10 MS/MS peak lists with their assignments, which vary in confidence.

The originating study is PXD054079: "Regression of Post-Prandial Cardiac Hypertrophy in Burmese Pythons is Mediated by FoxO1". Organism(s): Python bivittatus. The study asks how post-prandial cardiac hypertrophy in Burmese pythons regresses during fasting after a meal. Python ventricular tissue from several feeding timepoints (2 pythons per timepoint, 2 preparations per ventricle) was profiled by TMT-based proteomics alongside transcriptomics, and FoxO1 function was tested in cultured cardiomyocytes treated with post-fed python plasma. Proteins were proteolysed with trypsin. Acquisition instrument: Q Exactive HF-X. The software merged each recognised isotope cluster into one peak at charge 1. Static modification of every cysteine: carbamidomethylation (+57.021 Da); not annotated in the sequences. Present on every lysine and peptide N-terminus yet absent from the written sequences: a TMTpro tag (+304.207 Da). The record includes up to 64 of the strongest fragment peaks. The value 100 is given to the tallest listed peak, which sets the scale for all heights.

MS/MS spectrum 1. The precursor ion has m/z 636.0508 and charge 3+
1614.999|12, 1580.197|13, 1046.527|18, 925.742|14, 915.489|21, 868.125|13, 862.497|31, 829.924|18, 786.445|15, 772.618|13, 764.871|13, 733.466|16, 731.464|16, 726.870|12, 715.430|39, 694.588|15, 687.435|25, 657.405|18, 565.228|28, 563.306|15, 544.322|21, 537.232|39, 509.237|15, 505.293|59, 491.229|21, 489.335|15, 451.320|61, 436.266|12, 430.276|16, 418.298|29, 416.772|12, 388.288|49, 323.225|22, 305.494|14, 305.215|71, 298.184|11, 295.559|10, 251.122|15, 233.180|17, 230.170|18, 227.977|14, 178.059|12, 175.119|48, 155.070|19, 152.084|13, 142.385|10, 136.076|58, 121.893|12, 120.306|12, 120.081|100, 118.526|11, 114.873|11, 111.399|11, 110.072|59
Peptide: unassigned

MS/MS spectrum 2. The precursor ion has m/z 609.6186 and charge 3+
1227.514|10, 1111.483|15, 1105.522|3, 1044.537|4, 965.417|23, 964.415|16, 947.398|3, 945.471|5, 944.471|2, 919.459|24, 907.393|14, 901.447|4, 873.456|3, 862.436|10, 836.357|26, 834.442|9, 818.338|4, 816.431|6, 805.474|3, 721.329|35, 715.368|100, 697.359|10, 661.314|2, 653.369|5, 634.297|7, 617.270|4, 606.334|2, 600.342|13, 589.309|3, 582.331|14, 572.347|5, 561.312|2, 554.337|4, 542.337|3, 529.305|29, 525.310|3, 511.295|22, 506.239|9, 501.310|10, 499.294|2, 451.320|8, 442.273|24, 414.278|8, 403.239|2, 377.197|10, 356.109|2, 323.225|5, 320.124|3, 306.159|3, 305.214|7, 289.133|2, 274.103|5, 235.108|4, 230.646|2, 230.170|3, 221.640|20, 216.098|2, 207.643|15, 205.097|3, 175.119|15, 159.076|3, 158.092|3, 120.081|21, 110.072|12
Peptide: no peptide assigned

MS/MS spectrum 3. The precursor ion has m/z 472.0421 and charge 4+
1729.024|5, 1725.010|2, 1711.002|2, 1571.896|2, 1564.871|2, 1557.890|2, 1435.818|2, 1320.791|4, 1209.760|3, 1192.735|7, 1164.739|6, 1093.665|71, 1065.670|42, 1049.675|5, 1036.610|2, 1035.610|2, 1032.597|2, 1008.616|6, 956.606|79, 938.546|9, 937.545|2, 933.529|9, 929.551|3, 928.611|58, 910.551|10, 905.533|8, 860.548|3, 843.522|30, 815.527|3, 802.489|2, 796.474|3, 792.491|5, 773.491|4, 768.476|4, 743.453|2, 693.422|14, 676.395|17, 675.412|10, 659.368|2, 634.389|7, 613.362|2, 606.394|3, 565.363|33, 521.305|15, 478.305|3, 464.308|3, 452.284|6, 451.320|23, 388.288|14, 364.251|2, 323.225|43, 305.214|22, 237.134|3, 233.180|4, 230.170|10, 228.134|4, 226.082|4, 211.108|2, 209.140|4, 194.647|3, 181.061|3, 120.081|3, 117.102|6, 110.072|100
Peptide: unidentified

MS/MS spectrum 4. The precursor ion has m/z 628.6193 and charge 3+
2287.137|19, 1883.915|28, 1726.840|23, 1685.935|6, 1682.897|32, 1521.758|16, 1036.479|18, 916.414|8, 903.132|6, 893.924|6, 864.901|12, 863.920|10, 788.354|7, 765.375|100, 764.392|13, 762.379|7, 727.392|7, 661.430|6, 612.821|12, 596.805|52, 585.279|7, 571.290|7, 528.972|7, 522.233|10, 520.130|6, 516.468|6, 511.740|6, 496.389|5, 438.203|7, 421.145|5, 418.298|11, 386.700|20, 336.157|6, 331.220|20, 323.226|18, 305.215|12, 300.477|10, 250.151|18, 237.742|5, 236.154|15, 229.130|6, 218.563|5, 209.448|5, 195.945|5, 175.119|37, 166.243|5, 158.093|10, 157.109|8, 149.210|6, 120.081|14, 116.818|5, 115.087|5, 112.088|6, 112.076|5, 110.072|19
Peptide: no peptide assigned

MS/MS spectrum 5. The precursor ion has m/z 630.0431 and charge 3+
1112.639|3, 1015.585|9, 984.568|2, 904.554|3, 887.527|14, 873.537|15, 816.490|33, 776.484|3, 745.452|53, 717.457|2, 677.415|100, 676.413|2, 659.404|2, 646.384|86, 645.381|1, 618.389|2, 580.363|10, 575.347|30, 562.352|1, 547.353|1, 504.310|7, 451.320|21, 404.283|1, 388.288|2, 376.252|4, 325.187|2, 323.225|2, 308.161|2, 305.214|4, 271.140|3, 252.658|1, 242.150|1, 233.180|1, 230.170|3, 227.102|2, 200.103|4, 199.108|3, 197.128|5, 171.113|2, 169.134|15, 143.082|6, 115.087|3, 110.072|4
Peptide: CVPLLQPVPEK (0.85)
Peak annotations:
ion	m/z
whole tag	305.214
internal-QPV	325.187
y1	451.320
y2-H2O	562.352
y2	580.363
y3-H2O	659.404
y3	677.415
y4	776.484
y5	873.537
b5	887.527
y6-NH3	984.568
b6	1015.585
b7	1112.639

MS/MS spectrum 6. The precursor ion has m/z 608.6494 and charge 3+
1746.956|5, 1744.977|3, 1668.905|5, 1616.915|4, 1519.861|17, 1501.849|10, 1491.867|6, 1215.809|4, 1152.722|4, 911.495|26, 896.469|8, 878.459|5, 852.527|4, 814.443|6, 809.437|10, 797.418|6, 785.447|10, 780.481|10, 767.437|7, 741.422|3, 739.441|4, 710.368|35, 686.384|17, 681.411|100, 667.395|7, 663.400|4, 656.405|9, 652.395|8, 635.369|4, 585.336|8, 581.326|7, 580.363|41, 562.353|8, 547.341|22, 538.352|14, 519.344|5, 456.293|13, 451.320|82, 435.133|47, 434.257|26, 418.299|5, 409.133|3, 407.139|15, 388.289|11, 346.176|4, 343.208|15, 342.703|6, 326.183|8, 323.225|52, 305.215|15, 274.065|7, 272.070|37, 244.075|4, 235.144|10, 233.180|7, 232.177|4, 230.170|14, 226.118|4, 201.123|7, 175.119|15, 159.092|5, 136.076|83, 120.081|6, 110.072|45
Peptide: ISEFDNM(ox)SEK (0.85)
Peak annotations:
ion	m/z
imm F	120.081
whole tag	305.215
b1	418.299
y1	451.320
y2-H2O	562.353
y2	580.363
y3	667.395
b5-H2O	878.459
b5	896.469

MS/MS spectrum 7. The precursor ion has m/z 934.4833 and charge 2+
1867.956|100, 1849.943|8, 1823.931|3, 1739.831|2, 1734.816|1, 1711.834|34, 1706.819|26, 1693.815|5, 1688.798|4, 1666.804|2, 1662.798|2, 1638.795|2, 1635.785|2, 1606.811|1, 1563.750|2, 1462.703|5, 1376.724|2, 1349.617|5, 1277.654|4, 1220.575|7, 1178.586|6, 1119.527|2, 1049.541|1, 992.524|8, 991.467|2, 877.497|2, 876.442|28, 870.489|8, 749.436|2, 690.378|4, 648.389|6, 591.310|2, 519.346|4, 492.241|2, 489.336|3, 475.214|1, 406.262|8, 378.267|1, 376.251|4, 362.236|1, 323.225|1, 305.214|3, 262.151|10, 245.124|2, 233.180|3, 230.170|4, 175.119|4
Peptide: TIEVFDPDANTWR (0.40)
Peak annotations:
ion	m/z
y1	175.119
whole tag	305.214
a1	378.267
b1	406.262
b2	519.346
b3	648.389
y10	1220.575
y11	1349.617
y12	1462.703
prec	1867.956

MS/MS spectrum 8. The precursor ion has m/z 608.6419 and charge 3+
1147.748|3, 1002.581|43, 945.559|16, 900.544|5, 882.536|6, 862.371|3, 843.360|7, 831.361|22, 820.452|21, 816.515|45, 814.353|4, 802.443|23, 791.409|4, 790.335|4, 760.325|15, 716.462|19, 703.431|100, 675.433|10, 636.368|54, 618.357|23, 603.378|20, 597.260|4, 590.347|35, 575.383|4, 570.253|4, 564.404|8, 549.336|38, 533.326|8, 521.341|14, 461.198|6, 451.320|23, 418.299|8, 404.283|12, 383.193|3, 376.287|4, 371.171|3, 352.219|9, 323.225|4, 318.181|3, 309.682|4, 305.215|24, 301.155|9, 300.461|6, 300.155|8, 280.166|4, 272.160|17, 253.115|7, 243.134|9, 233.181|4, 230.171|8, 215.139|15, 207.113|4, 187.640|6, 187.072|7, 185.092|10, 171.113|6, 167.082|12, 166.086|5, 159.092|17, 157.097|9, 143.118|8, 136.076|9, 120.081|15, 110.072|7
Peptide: no peptide assigned

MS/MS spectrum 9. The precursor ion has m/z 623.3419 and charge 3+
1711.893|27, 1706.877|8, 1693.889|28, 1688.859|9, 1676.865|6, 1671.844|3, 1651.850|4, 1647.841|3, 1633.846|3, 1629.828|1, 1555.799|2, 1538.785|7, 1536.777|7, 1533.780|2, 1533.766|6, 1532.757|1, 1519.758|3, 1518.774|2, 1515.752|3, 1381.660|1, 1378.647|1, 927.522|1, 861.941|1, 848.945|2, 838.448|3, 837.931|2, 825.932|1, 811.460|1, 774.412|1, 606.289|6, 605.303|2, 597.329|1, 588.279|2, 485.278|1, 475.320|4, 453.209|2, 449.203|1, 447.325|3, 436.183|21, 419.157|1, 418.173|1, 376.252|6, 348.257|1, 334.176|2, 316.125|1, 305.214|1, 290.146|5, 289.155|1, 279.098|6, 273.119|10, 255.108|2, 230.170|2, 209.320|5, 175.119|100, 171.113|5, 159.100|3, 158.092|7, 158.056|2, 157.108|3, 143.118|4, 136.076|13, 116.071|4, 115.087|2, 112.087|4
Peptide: not identified

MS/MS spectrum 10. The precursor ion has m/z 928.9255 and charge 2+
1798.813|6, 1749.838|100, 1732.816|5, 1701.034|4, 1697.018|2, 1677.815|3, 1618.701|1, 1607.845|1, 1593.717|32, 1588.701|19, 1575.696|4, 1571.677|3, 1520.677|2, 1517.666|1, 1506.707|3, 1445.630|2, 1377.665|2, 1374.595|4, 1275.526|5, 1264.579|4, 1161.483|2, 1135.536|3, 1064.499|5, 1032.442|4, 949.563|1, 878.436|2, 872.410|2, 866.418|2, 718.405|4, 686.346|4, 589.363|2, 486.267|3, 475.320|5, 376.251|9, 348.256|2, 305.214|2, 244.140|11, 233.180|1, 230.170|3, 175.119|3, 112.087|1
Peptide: unassigned